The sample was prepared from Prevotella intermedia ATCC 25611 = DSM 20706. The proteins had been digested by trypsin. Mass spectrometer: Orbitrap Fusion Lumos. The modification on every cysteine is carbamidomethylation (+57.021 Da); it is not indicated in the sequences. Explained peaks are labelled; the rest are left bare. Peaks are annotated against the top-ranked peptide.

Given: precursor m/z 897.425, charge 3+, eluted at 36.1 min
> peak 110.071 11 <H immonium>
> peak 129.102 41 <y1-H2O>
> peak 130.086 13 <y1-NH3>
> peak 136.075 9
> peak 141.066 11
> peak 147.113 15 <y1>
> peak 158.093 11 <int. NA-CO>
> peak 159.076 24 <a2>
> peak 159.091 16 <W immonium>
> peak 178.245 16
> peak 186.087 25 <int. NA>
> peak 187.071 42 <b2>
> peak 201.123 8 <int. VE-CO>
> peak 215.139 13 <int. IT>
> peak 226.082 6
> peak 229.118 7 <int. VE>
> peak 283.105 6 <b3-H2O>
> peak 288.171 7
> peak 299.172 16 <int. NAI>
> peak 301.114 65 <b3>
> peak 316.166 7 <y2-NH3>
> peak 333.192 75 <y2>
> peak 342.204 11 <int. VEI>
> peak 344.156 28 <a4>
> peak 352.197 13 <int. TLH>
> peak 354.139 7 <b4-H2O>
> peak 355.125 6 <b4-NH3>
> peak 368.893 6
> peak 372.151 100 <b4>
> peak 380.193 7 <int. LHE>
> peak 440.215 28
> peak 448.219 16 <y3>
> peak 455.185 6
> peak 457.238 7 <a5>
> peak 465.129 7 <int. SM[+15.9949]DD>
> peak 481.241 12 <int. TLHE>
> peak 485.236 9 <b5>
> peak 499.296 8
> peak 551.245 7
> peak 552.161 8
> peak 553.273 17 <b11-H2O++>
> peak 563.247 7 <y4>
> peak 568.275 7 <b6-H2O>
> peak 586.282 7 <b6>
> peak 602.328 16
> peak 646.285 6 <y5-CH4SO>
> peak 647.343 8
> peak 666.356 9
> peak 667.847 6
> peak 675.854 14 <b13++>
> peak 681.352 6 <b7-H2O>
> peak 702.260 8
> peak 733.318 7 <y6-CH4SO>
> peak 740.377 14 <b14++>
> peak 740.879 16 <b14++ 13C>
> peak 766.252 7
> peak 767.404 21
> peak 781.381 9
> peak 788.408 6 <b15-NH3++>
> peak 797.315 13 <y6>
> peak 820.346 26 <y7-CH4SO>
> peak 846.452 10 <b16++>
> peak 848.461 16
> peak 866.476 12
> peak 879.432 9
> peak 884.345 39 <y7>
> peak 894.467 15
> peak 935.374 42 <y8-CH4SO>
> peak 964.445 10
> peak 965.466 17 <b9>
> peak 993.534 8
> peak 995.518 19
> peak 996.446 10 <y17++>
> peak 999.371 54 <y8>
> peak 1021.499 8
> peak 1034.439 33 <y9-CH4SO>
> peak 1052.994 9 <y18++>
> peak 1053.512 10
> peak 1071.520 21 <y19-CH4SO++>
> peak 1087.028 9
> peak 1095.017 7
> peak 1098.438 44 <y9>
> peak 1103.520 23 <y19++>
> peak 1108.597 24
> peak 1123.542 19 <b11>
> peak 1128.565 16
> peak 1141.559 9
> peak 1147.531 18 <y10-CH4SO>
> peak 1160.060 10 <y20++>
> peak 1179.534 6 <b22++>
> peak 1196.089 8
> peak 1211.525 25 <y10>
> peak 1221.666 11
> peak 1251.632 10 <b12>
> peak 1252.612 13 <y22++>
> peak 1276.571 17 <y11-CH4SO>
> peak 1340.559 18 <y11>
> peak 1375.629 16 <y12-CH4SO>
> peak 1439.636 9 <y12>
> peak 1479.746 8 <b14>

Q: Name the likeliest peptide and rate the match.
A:
1. GENAITLHEGTKVEIVDSSM[+15.9949]DDWK: 99%

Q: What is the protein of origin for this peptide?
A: Aerotolerance regulator BatD (CTM59_10250, A0A2M8TKN8), residues 815 to 838; number of other genes with the same peptide: 13.

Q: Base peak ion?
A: m/z 372.151: b4, the first 4 residues (GENA), charge 1+.

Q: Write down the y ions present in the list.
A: y1, y2, y3, y4, y6, y7, y8, y9, y10, y11, y12, y17, y18, y19, y20 and y22.

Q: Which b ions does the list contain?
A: b2, b3, b4, b5, b6, b9, b11, b12, b13, b14, b16 and b22.